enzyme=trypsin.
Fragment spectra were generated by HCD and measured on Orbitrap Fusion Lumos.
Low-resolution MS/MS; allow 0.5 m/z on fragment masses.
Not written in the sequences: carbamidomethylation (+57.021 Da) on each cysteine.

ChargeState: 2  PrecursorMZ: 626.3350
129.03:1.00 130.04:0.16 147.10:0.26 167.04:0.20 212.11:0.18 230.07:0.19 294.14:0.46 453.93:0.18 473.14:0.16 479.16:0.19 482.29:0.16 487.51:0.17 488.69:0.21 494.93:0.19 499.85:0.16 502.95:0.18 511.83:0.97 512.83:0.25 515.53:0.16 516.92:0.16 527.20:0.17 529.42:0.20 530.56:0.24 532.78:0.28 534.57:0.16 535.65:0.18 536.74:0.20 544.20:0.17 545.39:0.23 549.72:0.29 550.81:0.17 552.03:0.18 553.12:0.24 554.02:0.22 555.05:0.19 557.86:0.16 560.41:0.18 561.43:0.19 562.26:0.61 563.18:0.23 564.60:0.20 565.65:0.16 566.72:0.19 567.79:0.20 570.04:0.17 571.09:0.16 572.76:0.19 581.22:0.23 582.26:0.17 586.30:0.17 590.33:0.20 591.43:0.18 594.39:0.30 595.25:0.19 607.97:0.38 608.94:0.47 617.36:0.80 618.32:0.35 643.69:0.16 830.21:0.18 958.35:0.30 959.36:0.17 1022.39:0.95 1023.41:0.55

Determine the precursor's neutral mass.
Multiplying (m/z − 1.00728) by 2 gives a neutral mass of 1250.655 Da.

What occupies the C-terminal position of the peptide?
K = lysine.

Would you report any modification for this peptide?
No, there is none to report.

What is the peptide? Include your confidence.
KTPSKETADFK - 95%

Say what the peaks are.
{"147.10": "y1", "294.14": "y2", "581.22": "y5", "1022.39": "y9", "511.83": "y9 2+", "562.26": "y10 2+", "230.07": "b2", "958.35": "b9", "129.03": "y1-H2O", "212.11": "b2-H2O", "617.36": "parent-H2O 2+", "959.36": "b9 M+1", "1023.41": "y9 M+1"}

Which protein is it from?
Folate receptor-like domain-containing protein (A0A913XAG7), residues 39 to 49; number of other genes with the same peptide: 1.

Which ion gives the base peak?
m/z 129.03 = y1-H2O; the last residue (K), charge 1+ after loss of water.